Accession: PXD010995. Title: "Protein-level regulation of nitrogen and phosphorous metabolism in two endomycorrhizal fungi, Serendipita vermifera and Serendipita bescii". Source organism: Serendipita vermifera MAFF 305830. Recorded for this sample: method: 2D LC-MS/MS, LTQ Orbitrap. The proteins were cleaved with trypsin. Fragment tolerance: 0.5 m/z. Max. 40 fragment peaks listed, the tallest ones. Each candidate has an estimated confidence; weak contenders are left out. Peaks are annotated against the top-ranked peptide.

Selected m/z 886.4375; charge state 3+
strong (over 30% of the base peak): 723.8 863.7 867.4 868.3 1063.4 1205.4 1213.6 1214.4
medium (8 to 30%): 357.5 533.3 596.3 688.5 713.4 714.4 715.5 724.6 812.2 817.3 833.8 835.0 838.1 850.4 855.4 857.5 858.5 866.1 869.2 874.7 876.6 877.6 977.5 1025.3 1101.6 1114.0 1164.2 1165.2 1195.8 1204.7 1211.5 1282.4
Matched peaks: 867.4 = b19++ | 723.8 = b16++ | 1213.6 = b25++ | 1063.4 = b22++ | 817.3 = b18++ | 876.6 = y18++ | 1211.5 = y11+ | 1204.7 = b25-H2O++ | 1164.2 = b24++ | 1114.0 = b23++ | 533.3 = y5+ | 1282.4 = y12+ | 596.3 = b13++ | 1101.6 = b12-H2O+ | 688.5 = b15++ | 1025.3 = y9+ | 977.5 = b10+
Matches:
* EVRPAQPAGAAAAGQAGETDEFTTVGR, 90%
Modified residues: none | Formula: C111H177N35O41 | Monoisotopic mass: 2656.2841 Da | Bond coverage: 11 of 26 | Measured neutral mass: 2656.291 Da